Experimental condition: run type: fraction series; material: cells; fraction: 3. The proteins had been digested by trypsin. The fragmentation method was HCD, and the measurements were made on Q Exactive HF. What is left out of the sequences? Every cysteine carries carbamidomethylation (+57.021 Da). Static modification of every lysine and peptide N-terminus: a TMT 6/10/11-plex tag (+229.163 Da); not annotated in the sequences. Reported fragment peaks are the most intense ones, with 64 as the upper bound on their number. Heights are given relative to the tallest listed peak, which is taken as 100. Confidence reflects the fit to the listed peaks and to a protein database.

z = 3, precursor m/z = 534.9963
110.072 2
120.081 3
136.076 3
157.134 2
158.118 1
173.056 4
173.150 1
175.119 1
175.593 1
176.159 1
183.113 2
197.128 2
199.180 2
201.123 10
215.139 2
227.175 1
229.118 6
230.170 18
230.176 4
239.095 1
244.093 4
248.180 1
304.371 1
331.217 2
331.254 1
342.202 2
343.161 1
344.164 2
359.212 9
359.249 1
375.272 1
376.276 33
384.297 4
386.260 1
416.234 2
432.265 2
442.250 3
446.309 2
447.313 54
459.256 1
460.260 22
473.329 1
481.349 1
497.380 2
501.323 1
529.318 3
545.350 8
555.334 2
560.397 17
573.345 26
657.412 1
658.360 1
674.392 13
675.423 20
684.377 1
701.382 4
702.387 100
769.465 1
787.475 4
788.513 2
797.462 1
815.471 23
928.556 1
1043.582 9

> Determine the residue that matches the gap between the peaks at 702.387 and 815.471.
Taking the difference yields 113.084, in agreement with leucine or isoleucine (L/I), residue mass 113.084.

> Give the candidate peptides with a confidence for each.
{"ETIEIIDLAK": 0.99}

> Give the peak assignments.
376.276 is y1 | 447.313 is y2 | 560.397 is y3 | 675.423 is y4 | 788.513 is y5 | 359.212 is b1 | 460.260 is b2 | 573.345 is b3 | 702.387 is b4 | 815.471 is b5 | 928.556 is b6 | 1043.582 is b7 | 359.249 is y1-NH3 | 657.412 is y4-H2O | 442.250 is b2-H2O | 555.334 is b3-H2O | 684.377 is b4-H2O | 797.462 is b5-H2O | 331.217 is a1 | 432.265 is a2 | 545.350 is a3 | 674.392 is a4 | 787.475 is a5 | 529.318 is precursor-NH3+++ | 197.128 is internal TI-H2O | 199.180 is internal II-CO | 201.123 is internal ID-CO | 215.139 is internal TI | 227.175 is internal II | 229.118 is internal ID | 342.202 is internal IID | 230.170 is cleaved tag

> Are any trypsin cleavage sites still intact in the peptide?
Zero missed sites.

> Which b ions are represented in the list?
b1, b2, b3, b4, b5, b6 and b7.

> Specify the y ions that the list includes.
y1, y2, y3, y4 and y5.

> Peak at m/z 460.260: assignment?
Assignment for m/z 460.260: b2, i.e. the first 2 residues (ET), charge 1+.